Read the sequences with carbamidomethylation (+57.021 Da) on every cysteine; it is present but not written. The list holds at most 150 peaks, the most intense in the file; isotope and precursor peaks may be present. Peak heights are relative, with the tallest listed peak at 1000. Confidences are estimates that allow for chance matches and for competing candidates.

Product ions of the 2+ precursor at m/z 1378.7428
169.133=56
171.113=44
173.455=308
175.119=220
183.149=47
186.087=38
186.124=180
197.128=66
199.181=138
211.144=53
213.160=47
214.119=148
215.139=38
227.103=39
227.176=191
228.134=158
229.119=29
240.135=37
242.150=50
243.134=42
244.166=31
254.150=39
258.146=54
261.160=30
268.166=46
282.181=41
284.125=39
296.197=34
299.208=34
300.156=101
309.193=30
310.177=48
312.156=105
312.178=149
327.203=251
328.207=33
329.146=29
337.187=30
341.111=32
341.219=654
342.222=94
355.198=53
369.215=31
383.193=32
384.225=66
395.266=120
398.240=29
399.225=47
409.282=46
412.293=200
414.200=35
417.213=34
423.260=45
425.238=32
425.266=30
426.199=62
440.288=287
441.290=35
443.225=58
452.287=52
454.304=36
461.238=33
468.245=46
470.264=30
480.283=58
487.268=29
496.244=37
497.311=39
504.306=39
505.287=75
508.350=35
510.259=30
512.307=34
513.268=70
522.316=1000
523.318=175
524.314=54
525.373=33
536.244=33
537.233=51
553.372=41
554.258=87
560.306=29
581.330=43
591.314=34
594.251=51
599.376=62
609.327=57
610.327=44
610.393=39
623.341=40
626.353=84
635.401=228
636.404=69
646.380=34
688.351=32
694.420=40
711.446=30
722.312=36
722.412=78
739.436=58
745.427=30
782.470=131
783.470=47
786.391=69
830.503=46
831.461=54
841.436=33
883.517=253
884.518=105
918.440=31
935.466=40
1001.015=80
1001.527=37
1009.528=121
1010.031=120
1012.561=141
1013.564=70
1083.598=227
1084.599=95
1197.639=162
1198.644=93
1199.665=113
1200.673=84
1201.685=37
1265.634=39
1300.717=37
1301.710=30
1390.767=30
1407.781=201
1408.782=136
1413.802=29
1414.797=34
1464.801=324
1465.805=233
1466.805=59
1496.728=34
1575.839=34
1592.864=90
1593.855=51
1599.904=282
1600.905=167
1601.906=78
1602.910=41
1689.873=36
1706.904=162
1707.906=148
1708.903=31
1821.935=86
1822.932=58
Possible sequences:
  ILNVLGEPVDNQGPLNAETFLPIHR | 50%
  ILNVLGEPVDNQGPINAETFLPIHR | 50%
Fragment matches for the leading candidate:
522.32: y4
341.22: b3
1464.80: y13
440.29: b4
883.52: y7
327.20: internal LNV
1465.81: y13 isotope
635.40: y5
1083.60: y9
175.12: y1
1407.78: y12
412.29: a4
227.18: b2
186.12: internal NV-CO
523.32: y4 isotope
1197.64: y10
1706.90: y15
228.13: internal LN
312.18: y2
1707.91: y15 isotope
214.12: internal NV
1012.56: y8
199.18: a2
1408.78: y12 isotope
782.47: y6
1009.53: y18 2+
1010.03: y18 2+ isotope
312.16: internal PVD
884.52: y7 isotope
300.16: internal LGE
1084.60: y9 isotope
342.22: b3 isotope
1198.64: y10 isotope
1592.86: y14
554.26: internal PVDNQ
1821.94: y16
1001.02: y18-NH3 2+
722.41: b7-NH3
505.29: y4-NH3
1013.56: y8 isotope
636.40: y5 isotope
384.23: internal NVLG
197.13: internal PV
426.20: internal PVDN
1466.81: y13 2nd isotope
1822.93: y16 isotope
739.44: b7
169.13: internal PV-CO
211.14: internal PL
1593.86: y14 isotope
213.16: internal VL
783.47: y6 isotope
399.23: internal VLGE
183.15: internal PL-CO
268.17: internal GPL
423.26: b4-NH3
171.11: internal LG
553.37: b5
284.13: internal GEP
610.39: b6
504.31: y4-H2O
227.10: internal EP
186.09: internal QG
1689.87: y15-NH3
441.29: b4 isotope
1575.84: y14-NH3
328.21: internal LNV isotope
383.19: internal GEPV
1708.90: y15 2nd isotope
711.45: a7
425.27: y3
261.16: internal FL
329.15: internal VDN

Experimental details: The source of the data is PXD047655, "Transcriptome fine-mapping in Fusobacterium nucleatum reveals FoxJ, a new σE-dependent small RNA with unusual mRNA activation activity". Derived from Fusobacterium nucleatum subsp. nucleatum ATCC 23726. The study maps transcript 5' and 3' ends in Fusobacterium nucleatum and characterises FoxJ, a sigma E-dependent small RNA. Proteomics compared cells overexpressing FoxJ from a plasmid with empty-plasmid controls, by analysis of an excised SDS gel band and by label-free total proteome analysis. Protease: trypsin. The spectra come from Orbitrap Fusion, and fragmentation was by HCD.